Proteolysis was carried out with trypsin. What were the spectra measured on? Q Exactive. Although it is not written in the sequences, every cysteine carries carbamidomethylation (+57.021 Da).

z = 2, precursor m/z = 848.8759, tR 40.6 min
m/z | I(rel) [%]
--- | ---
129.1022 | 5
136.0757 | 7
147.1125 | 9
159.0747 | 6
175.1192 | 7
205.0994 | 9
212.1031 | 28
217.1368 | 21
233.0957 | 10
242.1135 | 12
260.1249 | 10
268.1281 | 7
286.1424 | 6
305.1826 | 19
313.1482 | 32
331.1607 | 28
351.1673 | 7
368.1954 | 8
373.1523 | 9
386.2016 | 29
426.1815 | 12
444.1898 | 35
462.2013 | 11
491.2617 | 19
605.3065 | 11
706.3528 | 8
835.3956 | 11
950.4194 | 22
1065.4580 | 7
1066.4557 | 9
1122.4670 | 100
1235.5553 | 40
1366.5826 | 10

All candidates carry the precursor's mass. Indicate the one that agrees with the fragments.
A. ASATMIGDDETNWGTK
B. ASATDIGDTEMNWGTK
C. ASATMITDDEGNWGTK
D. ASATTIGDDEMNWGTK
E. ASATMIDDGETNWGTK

Answer: A, ASATMIGDDETNWGTK. Totals of matched b and y ions: 14 for A, 7 for B, 10 for C, 7 for D and 12 for E.

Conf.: high
Marked peaks: 129.10: y1-H2O, 147.11: y1, 159.07: b2, 205.10: TM-CO internal, 212.10: b3-H2O, 233.10: TM internal, 242.11: SAT-H2O internal, 260.12: SAT internal, 286.14: IGD internal, 305.18: y3, 313.15: b4-H2O, 331.16: b4, 444.19: b5-H2O, 462.20: b5, 491.26: y4, 605.31: y5, 706.35: y6, 835.40: y7, 950.42: y8, 1065.46: y9, 1066.46: y9 13C, 1122.47: y10, 1235.56: y11, 1366.58: y12